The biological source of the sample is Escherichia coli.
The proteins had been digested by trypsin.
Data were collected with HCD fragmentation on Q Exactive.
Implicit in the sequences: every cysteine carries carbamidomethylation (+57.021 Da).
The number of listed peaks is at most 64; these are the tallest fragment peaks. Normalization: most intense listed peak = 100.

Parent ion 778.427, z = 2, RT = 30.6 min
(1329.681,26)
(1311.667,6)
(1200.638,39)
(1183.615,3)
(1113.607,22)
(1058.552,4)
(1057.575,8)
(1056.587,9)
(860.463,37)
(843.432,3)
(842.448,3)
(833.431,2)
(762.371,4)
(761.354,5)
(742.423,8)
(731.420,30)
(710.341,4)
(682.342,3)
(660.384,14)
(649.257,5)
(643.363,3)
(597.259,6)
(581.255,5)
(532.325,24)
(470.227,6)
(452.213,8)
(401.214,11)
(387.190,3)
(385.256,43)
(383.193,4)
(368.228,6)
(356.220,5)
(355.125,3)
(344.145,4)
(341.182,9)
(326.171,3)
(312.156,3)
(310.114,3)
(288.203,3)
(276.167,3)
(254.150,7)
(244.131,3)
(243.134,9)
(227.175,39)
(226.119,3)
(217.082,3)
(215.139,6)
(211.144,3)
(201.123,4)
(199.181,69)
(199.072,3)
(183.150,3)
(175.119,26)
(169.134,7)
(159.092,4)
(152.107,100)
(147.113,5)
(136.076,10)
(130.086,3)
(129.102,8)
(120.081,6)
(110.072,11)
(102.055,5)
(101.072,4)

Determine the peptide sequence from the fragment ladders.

The precursor m/z of 778.427 at charge 2+ translates to a neutral mass of 1554.839 Da.

The y series goes from the C-terminus, and its starting value is water plus a proton (19.018):
y1 175.119: +156.101 = R
y2 288.203: +113.084 = L/I
y3 385.256: +97.053 = P
y4 532.325: +147.069 = F
y5 660.384: +128.059 = Q
y6 731.420: +71.036 = A
y7 860.463: +129.043 = E
y 1056.587: +196.124 = a gap consistent with P + V
y 1113.607: +57.020 = G
y 1200.638: +87.031 = S
y 1329.681: +129.043 = E
From the last y ion up to MH+: 226.17 = tentatively L/I + L/I

Reading the b ions from the N-terminus, with a proton (1.007) as the start:
b2 227.175: +226.168 = tentatively L/I + L/I
b3 356.220: +129.045 = E

So far the sequence reads [gap 226.168]ESG[gap 196.124]EAQFPLR, with masses in place of the unread parts. Any L could be I.

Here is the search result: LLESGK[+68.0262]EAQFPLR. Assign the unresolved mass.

Gap 226.168 -> LL (226.168)
Gap 196.124 -> K[+68.0262] (196.121)
Total: 1554.841 Da calculated, 1554.839 Da from the precursor.

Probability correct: 0.99
Marked peaks:
ion	m/z
immonium Q	101.072
immonium E	102.055
immonium F	120.081
y1	175.119
int(PL-CO)	183.150
int(ES-H2O)	199.072
a2	199.181
int(PL)	211.144
int(LE-CO)	215.139
int(ES)	217.082
b2	227.175
int(LE)	243.134
int(GK[+68.0262])	254.150
y2	288.203
int(K[+68.0262]E)	326.171
int(SGK[+68.0262])	341.182
b3	356.220
y3-NH3	368.228
int(GK[+68.0262]E)	383.193
y3	385.256
int(LESG)	387.190
int(ESGK[+68.0262])	470.227
y4	532.325
y5-NH3	643.363
y5	660.384
y6	731.420
y7-H2O	842.448
y7-NH3	843.432
y7	860.463
y8	1056.587
y9	1113.607
y10-NH3	1183.615
y10	1200.638
y11-H2O	1311.667
y11	1329.681